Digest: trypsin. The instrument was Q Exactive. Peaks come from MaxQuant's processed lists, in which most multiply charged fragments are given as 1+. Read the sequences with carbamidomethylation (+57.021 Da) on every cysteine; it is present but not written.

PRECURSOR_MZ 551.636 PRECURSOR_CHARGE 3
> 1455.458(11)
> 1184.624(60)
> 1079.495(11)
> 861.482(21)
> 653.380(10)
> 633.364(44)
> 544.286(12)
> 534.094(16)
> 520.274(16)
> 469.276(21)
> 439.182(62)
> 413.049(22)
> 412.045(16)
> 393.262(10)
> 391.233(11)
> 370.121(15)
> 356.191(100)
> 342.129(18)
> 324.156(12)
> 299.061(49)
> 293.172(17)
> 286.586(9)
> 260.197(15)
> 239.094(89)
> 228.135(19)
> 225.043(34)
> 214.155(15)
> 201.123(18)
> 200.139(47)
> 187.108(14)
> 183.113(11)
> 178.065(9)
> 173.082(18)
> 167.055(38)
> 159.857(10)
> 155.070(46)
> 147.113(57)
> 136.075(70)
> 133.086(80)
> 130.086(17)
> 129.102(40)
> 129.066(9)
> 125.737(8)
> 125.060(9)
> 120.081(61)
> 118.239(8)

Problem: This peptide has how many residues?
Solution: A total of 14 residues.

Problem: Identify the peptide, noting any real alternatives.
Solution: {"NLQIPPEDLIEMLK": "99%"}

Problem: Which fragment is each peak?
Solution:
* 129.102 = y1-18
* 130.086 = y1-17
* 147.113 = y1
* 200.139 = a2
* 228.135 = b2
* 260.197 = y2
* 324.156 = internal PPE
* 342.129 = internal PED
* 356.191 = b3
* 391.233 = y3
* 439.182 = internal PPED
* 469.276 = b4
* 520.274 = y4
* 544.286 = y9^2
* 633.364 = y5
* 861.482 = y7
* 1184.624 = y10